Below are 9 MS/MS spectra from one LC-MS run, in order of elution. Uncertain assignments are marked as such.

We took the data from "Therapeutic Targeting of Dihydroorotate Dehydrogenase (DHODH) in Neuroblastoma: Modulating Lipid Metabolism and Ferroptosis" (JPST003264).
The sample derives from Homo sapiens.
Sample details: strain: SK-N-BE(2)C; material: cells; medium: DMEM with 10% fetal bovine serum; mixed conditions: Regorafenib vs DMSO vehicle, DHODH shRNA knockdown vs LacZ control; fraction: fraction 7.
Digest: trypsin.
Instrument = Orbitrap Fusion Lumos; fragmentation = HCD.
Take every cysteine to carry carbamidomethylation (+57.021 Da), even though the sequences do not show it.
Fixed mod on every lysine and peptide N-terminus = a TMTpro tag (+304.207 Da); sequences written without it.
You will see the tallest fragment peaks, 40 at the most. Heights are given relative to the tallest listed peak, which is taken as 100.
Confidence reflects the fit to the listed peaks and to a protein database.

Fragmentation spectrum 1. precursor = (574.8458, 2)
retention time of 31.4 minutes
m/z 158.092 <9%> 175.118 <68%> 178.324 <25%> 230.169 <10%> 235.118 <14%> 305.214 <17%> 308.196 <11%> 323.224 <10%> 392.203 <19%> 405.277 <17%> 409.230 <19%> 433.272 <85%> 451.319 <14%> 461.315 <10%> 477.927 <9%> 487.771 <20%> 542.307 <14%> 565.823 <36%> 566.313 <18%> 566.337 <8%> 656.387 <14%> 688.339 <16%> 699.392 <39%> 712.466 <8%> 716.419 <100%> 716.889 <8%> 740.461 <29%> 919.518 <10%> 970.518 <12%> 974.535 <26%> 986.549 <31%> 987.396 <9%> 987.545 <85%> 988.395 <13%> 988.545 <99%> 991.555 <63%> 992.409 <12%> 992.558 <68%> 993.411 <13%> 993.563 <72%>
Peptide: QPPLPHR
Estimated probability: 65%
Not ruled out: nothing close
Assignments: y1-17 at 158.092, y1 at 175.118, whole tag at 305.214, internal PPL at 308.196, y3-17 at 392.203, a1 at 405.277, y3 at 409.230, b1 at 433.272, internal PPLPH at 542.307, prec-17^2+ at 566.337, y6-17 at 699.392, a4 at 712.466, y6 at 716.419, b4 at 740.461

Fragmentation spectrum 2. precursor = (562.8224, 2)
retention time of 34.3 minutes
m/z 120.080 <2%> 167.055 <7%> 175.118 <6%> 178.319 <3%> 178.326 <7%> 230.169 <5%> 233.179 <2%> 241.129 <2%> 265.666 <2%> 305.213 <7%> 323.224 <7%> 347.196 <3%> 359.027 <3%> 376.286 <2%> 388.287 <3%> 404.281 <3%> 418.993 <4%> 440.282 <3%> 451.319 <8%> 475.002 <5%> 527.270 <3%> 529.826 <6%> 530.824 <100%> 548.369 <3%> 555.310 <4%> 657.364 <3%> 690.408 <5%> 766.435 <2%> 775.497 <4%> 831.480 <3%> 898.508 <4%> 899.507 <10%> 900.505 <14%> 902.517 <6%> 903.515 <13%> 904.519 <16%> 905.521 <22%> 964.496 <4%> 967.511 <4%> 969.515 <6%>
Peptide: VATNIM[+15.9949]R
Estimated probability: 90%
Not ruled out: nothing close
PTMs: oxidation on M6
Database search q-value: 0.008
Stretches of unproven order: A2-N4, I5-M6
Assignments: y1 at 175.118, whole tag at 305.213, a1 at 376.286, b1 at 404.281, prec-64^2+ at 530.824, a3 at 548.369, y6-64 at 657.364, b4 at 690.408

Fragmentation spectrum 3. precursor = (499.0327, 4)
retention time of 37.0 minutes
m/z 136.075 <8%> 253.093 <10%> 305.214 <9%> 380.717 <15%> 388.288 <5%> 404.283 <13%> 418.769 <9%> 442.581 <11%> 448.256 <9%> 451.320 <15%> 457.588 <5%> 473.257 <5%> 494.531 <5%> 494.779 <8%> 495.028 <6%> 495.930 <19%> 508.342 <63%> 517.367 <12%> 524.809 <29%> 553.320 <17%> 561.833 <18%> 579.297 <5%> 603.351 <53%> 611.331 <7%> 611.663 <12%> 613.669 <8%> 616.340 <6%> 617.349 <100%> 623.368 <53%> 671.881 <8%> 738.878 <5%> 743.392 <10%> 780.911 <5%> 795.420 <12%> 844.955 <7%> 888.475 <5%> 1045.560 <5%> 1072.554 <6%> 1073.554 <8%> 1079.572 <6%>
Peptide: VLYRPDGQHDGK
Estimated probability: 99%
Not ruled out: nothing close
PTMs: only the fixed ones
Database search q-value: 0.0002
Stretches of unproven order: Y3-R4, P5-D6
Assignments: immonium Y at 136.075, internal HD at 253.093, whole tag at 305.214, y4^2+ at 380.717, b1 at 404.283, b4^2+ at 418.769, y1 at 451.320, b9^3+ at 457.588, y6^2+ at 473.257, prec-18^4+ at 494.531, prec-17^4+ at 494.779, prec-17^4+ iso1 at 495.028, b10^3+ at 495.930, y2 at 508.342, b2 at 517.367, b6^2+ at 524.809, b7^2+ at 553.320, y8^2+ at 579.297, b8^2+ at 617.349, y3 at 623.368, y10^2+ at 738.878, b10^2+ at 743.392, y11^2+ at 795.420

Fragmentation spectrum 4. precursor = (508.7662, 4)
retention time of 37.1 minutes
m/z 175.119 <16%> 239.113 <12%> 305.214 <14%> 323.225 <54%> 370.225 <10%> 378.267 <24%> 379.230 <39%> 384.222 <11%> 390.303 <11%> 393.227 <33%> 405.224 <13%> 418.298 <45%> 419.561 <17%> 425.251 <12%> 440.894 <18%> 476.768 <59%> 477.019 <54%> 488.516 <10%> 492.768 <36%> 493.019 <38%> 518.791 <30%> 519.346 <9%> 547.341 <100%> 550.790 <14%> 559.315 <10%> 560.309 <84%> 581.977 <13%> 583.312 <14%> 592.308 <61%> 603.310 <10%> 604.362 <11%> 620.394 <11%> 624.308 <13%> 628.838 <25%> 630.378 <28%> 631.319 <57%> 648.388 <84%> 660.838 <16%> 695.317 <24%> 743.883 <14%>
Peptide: ELTHM[+15.9949]EYDLEK
Estimated probability: 90%
Not ruled out: nothing close
PTMs: oxidation on M5
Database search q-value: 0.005
Stretches of unproven order: E1-L2, E6-K11
Assignments: whole tag at 305.214, b4-18^2+ at 384.222, b4^2+ at 393.227, prec-64^4+ at 492.768, prec-64^4+ iso1 at 493.019, a2 at 519.346, b2 at 547.341, y6^2+ at 550.790, y7-64^2+ at 592.308, a3 at 620.394, y7^2+ at 624.308, b3-18 at 630.378, b3 at 648.388

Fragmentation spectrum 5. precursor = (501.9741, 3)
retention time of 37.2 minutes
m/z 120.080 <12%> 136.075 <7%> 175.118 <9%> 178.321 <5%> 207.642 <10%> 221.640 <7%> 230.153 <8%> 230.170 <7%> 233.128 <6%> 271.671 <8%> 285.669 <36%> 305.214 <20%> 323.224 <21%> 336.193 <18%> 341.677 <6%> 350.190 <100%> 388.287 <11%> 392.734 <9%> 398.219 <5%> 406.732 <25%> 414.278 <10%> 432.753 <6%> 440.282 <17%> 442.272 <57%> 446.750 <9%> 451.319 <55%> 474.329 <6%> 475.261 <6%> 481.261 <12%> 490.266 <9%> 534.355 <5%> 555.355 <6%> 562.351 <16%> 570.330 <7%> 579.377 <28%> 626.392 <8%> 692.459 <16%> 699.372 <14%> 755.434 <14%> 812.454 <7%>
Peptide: HQELLQK
Estimated probability: 99%
Not ruled out: nothing close
PTMs: only the fixed ones
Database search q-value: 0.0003
Stretches of unproven order: none
Assignments: b1^2+ at 221.640, b2^2+ at 285.669, whole tag at 305.214, b3-17^2+ at 341.677, b3^2+ at 350.190, b4-17^2+ at 398.219, b4^2+ at 406.732, a1 at 414.278, b1 at 442.272, y1 at 451.319, y2-17 at 562.351, b2 at 570.330, y2 at 579.377, y3 at 692.459, b3 at 699.372, b4 at 812.454

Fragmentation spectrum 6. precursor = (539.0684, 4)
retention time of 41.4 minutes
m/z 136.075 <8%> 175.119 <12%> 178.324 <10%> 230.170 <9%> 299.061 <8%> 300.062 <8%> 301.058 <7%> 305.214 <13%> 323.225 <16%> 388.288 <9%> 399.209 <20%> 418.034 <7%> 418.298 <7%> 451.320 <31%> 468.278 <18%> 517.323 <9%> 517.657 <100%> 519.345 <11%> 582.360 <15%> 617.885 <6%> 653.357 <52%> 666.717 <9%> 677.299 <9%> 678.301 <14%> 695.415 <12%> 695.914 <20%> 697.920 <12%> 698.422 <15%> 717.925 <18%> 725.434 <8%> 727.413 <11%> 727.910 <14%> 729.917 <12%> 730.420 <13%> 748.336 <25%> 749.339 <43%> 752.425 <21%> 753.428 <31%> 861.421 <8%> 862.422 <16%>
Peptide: LTPADKAEHMK
Estimated probability: 90%
Not ruled out: nothing close
PTMs: only the fixed ones
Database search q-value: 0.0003
Stretches of unproven order: P3-K6, A7-E8
Assignments: whole tag at 305.214, b1 at 418.298, y1 at 451.320, b2 at 519.345, y2 at 582.360, b6^2+ at 617.885, b8^2+ at 717.925
Likely co-fragmented peptide: YANVIAYDHSR (3+), giving y1 at 175.119, y3 at 399.209, b3 at 653.357, y5 at 677.299, y6 at 748.336, b4 at 752.425, y7 at 861.421

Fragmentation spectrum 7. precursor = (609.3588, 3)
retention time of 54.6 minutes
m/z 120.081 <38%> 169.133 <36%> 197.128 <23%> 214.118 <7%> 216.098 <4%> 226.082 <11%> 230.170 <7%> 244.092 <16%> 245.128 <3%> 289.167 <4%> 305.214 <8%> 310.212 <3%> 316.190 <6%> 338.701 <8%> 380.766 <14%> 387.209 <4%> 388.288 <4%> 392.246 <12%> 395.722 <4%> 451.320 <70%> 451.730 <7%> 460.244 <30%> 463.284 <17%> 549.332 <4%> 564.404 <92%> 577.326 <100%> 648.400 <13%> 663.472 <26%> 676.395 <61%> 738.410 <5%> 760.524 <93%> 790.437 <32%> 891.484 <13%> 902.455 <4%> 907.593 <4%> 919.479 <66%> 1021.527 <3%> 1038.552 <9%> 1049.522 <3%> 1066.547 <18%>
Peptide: SANVNEFPVLK
Estimated probability: 99%
Not ruled out: nothing close
PTMs: only the fixed ones
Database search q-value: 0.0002
Stretches of unproven order: none
Assignments: immonium F at 120.081, internal PV-28 at 169.133, internal PV at 197.128, internal NV at 214.118, internal NE-28 at 216.098, internal NE-18 at 226.082, internal NE at 244.092, internal FP at 245.128, whole tag at 305.214, internal PVL at 310.212, y4^2+ at 380.766, b1 at 392.246, y1 at 451.320, b2 at 463.284, a3 at 549.332, y2 at 564.404, b3 at 577.326, a4 at 648.400, y3 at 663.472, b4 at 676.395, y4 at 760.524, b5 at 790.437, a6 at 891.484, b6-17 at 902.455, y5 at 907.593, b6 at 919.479, a7 at 1038.552, b7-17 at 1049.522, b7 at 1066.547

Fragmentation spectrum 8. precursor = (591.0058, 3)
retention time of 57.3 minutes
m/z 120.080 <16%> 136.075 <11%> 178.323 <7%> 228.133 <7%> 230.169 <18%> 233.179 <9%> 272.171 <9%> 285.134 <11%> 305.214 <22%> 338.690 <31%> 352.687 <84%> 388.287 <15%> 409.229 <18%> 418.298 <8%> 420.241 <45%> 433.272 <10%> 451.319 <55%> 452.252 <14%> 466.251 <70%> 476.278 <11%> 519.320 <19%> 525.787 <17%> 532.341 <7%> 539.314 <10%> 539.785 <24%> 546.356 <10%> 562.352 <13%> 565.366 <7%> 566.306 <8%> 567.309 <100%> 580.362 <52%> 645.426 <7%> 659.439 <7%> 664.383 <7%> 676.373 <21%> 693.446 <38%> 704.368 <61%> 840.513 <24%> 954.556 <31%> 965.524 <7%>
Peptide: DFHINFLEK
Estimated probability: 99%
Not ruled out: nothing close
PTMs: only the fixed ones
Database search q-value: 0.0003
Stretches of unproven order: none
Assignments: immonium F at 120.080, internal IN at 228.133, internal FH at 285.134, whole tag at 305.214, b3^2+ at 352.687, b4^2+ at 409.229, b1 at 420.241, y1 at 451.319, b5^2+ at 466.251, a2 at 539.314, b6^2+ at 539.785, y2-18 at 562.352, b2 at 567.309, y2 at 580.362, a3 at 676.373, y3 at 693.446, b3 at 704.368, y4 at 840.513, y5 at 954.556

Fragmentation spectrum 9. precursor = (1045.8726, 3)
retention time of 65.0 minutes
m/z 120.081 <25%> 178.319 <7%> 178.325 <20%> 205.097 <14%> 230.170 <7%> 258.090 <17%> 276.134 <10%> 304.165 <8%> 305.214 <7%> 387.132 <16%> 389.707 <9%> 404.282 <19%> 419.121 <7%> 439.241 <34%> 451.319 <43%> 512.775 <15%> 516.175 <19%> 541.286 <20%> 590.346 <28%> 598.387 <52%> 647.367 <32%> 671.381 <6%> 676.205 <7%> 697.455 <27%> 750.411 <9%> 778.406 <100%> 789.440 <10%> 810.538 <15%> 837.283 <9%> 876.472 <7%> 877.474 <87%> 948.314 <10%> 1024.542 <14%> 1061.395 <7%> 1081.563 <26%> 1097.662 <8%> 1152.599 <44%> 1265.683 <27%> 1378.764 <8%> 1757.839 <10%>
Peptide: VADGMVFGALLPCEECSGQLVFK
Estimated probability: 99%
Not ruled out: nothing close
PTMs: only the fixed ones
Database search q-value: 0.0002
Stretches of unproven order: A2-D3, P12-Q19
Assignments: immonium F at 120.081, internal FG at 205.097, internal PC at 258.090, internal FGA at 276.134, internal VFG at 304.165, whole tag at 305.214, internal PCE at 387.132, b1 at 404.282, internal CEE at 419.121, y1 at 451.319, internal PCEE at 516.175, b3 at 590.346, y2 at 598.387, b4 at 647.367, internal PCEEC at 676.205, y3 at 697.455, a5 at 750.411, b5 at 778.406, y4 at 810.538, b6 at 877.474, b7 at 1024.542, b8 at 1081.563, b9 at 1152.599, b10 at 1265.683, b11 at 1378.764, y12 at 1757.839